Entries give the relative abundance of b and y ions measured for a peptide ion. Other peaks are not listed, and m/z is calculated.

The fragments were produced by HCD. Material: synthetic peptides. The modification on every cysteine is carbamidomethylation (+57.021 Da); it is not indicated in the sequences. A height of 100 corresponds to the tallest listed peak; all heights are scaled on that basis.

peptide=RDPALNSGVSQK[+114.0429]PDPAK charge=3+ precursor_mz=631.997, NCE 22
147.113 17 y1
272.135 8 b2
315.203 100 y3
385.214 11 y6^2
406.206 19 b8^2
440.225 14 b4
449.243 14 y7^2
455.741 20 b9^2
492.759 64 y8^2
499.257 25 b10^2
527.282 95 y5
542.293 20 y9^2
553.309 16 b5
570.804 11 y10^2
614.320 18 y11^2
667.352 23 b6
684.355 100 b12^2
754.384 18 b7
769.420 38 y6
790.395 97 b14^2
811.406 75 b8
811.928 14 y15^2
874.440 20 b16^2
897.479 16 y7
910.474 65 b9
984.511 85 y8
997.506 16 b10
1125.565 13 b11

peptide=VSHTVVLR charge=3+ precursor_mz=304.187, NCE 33
175.119 100 y1
187.108 4 b2
288.203 42 y2
324.167 4 b3
362.727 8 y6^2
387.271 33 y3
406.243 2 y7^2
425.214 7 b4
486.340 38 y4
587.388 99 y5

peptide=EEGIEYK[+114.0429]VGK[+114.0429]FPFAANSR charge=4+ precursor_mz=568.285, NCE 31
175.119 5 y1
224.119 2 y4^2
259.092 9 b2
259.638 2 y5^2
262.151 9 y2
316.114 6 b3
376.194 28 y3
381.698 37 y7^2
429.198 3 b4
447.231 85 y4
455.233 10 y8^2
518.268 100 y5
558.241 3 b5
576.301 5 y9^2
604.812 11 y10^2
652.343 1 y15^3
654.346 11 y11^2
665.337 31 y6
721.304 2 b6
762.389 94 y7
775.415 4 y12^2
856.947 2 y13^2
909.458 21 y8
912.452 1 b14^2
921.468 2 y14^2
963.442 1 b7
1208.617 2 y10

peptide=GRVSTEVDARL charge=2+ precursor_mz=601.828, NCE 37
132.102 8 y1
214.130 8 b2
359.240 83 y3
536.281 4 b10^2
573.336 8 y5
630.321 17 b6
702.378 6 y6
729.389 6 b7
803.426 7 y7
844.416 100 b8
890.458 15 y8
915.453 6 b9
989.526 8 y9

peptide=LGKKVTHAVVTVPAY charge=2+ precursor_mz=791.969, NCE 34
171.113 4 b2
182.081 8 y1
253.118 20 y2
299.208 3 b3
350.171 100 y3
382.742 4 b7^2
418.261 24 b8^2
427.303 3 b4
449.239 4 y4
467.795 37 b9^2
517.329 16 b10^2
526.371 6 b5
567.853 14 b11^2
617.388 4 b12^2
627.419 5 b6
764.478 9 b7
835.515 14 b8
934.583 19 b9
1033.652 12 b10
1134.699 12 b11
1233.768 21 b12

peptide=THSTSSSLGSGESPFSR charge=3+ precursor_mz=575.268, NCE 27
175.119 6 y1
239.114 22 b2
253.640 23 y4^2
262.151 6 y2
297.156 17 y5^2
326.146 5 b3
344.648 3 b7^2
361.677 2 y6^2
390.188 3 y7^2
401.190 5 b8^2
409.219 7 y3
427.194 4 b4
429.701 15 b9^2
433.704 8 y8^2
462.215 8 y9^2
473.217 6 b10^2
501.728 4 b11^2
506.272 85 y4
514.226 6 b5
518.757 4 y10^2
566.249 10 b12^2
593.304 100 y5
601.258 10 b6
609.765 3 b13^2
649.305 2 y13^2
688.290 61 b7
722.347 39 y6
743.344 1 y15^2
779.368 71 y7
801.374 24 b8
858.395 30 b9
866.400 33 y8
923.422 68 y9
945.427 8 b10
1002.449 6 b11
1131.491 4 b12
1218.523 2 b13

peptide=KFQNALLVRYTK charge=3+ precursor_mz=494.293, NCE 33
147.113 54 y1
248.160 15 y2
259.640 15 b4^2
276.171 18 b2
295.158 23 b5^2
333.700 13 y5^2
351.700 3 b6^2
390.242 33 y6^2
404.229 18 b3
411.224 13 y3
446.784 15 y7^2
482.303 10 y8^2
518.272 41 b4
535.827 13 b9^2
539.324 21 y9^2
567.325 33 y4
589.309 59 b5
603.354 36 y10^2
617.359 5 b10^2
666.393 82 y5
667.883 13 b11^2
676.888 72 y11^2
702.393 23 b6
779.477 100 y6
815.477 5 b7
892.561 31 y7
963.599 15 y8
1077.641 31 y9